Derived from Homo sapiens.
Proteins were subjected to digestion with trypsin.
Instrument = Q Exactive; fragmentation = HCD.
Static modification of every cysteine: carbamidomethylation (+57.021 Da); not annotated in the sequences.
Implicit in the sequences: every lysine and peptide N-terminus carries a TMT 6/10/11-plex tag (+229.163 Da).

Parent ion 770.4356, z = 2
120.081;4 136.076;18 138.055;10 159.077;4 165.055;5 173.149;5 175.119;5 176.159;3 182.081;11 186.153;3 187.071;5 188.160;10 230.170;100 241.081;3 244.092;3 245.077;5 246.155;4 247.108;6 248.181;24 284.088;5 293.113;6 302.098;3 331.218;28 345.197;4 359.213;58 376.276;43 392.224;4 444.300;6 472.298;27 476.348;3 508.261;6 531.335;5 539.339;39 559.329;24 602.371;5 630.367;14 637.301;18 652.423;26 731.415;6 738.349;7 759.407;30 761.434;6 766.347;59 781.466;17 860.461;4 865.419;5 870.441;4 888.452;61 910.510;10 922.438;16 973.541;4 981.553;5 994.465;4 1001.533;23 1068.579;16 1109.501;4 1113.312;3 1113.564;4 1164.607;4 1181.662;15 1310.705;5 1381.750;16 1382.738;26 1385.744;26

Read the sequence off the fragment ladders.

Neutral mass 1538.857 Da (precursor m/z 770.4356, 2+).

y series, C-terminal end first, starting from the mass of water plus a proton (19.018):
y1 376.276: +357.258 = K(+229.16)
y2 539.339: +163.063 = Y
y3 652.423: +113.084 = L/I
y4 781.466: +129.043 = E
y5 910.510: +129.044 = E
y6 981.553: +71.043 = A
y7 1068.579: +87.026 = S
y8 1181.662: +113.083 = L/I
Subtract the last y ion from the whole peptide (MH+): 358.20 = E with the terminal +229.16

b ladder, read from the N-terminal end, beginning with a proton (1.007):
b1 359.213: +358.206 = E with the terminal +229.16
b2 472.298: +113.085 = L/I
b3 559.329: +87.031 = S
b4 630.367: +71.038 = A
b5 759.407: +129.040 = E
b6 888.452: +129.045 = E
b7 1001.533: +113.081 = L/I
b8 1164.607: +163.074 = Y
Going from the last b ion to the whole peptide (MH+ minus water): 357.25 = K(+229.16)

The matched peptide is ELSAEELYK, calculated mass 1538.860 Da. Note that the steps do not separate L from I.

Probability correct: 0.99
Ions assigned: 136.076 [immonium Y], 159.077 [int. SA], 230.170 [cleaved tag], 331.218 [a1], 359.213 [b1], 376.276 [y1], 444.300 [a2], 472.298 [b2], 531.335 [a3], 539.339 [y2], 559.329 [b3], 602.371 [a4], 630.367 [b4], 652.423 [y3], 731.415 [a5], 759.407 [b5], 761.434 [parent-18(2+)], 781.466 [y4], 860.461 [a6], 870.441 [b6-18], 888.452 [b6], 910.510 [y5], 973.541 [a7], 981.553 [y6], 1001.533 [b7], 1068.579 [y7], 1164.607 [b8], 1181.662 [y8]